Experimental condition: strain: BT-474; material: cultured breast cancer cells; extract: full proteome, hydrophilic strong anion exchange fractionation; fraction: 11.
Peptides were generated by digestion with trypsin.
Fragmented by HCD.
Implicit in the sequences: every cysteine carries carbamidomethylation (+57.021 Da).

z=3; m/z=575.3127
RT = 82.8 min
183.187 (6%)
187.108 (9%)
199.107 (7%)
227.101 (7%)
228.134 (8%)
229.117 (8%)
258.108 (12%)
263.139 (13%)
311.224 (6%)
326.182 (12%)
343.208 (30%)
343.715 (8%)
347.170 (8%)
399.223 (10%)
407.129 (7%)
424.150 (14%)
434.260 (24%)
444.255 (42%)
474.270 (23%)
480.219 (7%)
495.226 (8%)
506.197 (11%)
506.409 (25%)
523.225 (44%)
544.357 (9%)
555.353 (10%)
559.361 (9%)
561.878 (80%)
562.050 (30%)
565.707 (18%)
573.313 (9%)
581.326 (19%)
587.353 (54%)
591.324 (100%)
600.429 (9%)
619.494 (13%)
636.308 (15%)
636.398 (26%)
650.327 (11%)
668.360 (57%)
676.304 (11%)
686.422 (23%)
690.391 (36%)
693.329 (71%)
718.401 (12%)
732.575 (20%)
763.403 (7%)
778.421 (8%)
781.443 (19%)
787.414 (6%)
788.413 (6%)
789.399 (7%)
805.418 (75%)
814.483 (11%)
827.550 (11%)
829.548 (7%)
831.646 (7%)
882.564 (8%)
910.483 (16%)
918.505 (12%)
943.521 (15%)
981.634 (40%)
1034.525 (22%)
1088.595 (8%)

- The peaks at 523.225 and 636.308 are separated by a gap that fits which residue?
  Gap of 113.083 observed, consistent with residue mass 113.084 for leucine or isoleucine (L/I).

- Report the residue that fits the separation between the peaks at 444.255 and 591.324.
  Here the gap is 147.069, a match for phenylalanine (F) with its residue mass of 147.068.

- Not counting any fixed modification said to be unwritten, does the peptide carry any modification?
  Yes. What should be reported: carbamylation on the N-terminus.

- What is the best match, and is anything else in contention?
  1) (+43.01)-HENVIGLLDVFTPAR (0.90)

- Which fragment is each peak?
  343.21 (y3) | 444.26 (y4) | 591.32 (y5) | 690.39 (y6) | 805.42 (y7) | 918.51 (y8) | 434.26 (y12+++) | 523.23 (b4) | 636.31 (b5) | 693.33 (b6) | 347.17 (b6++) | 1034.53 (b9) | 326.18 (y3-NH3) | 573.31 (y5-H2O) | 787.41 (y7-H2O) | 407.13 (b3-NH3) | 506.20 (b4-NH3) | 676.30 (b6-NH3) | 495.23 (a4) | 199.11 (internal TP) | 229.12 (internal LD) | 399.22 (internal GLLD) | 788.41 (y7-H2O isotope)